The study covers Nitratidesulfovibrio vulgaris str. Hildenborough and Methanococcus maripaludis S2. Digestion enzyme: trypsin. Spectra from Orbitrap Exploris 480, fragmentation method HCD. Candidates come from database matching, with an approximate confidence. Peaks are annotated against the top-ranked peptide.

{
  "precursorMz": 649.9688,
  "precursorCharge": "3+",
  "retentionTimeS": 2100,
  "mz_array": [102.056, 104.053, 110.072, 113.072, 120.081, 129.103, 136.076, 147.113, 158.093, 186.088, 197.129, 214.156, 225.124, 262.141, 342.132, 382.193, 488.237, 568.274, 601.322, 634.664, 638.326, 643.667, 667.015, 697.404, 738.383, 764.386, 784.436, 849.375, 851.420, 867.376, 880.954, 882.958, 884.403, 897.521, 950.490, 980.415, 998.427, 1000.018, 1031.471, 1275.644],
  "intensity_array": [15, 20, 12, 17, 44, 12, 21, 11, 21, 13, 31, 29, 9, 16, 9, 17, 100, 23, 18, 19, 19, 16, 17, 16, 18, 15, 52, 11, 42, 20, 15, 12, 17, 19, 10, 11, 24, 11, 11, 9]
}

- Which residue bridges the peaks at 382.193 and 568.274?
  Observed difference: 186.081. Matching residue: tryptophan (W). Residue mass: 186.079.

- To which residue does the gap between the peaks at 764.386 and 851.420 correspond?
  The two peaks differ by 87.034; this matches serine (S), residue mass 87.032.

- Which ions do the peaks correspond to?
    147.113 y(1)
  262.141 y(2)
  488.237 y(4)
  601.322 y(5)
  764.386 y(6)
  851.420 y(7)
  950.490 y(8)
  382.193 b(3)
  568.274 b(4)
  998.427 b(8)
  129.103 y(1)-H2O
  849.375 b(7)-H2O
  980.415 b(8)-H2O
  342.132 internal PED
  102.056 immonium E
  104.053 immonium M
  110.072 immonium H
  136.076 immonium Y

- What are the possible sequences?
  MLHWPDSMVSYIPEDK, probability 90%

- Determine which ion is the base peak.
  The peak at m/z 488.237 belongs to y(4), i.e. the last 4 residues (PEDK), charge 1+.

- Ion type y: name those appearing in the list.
  y1, y2, y4, y5, y6, y7 and y8.

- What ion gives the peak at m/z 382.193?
  The identity of the m/z 382.193 peak is b(3): the first 3 residues (MLH), charge 1+.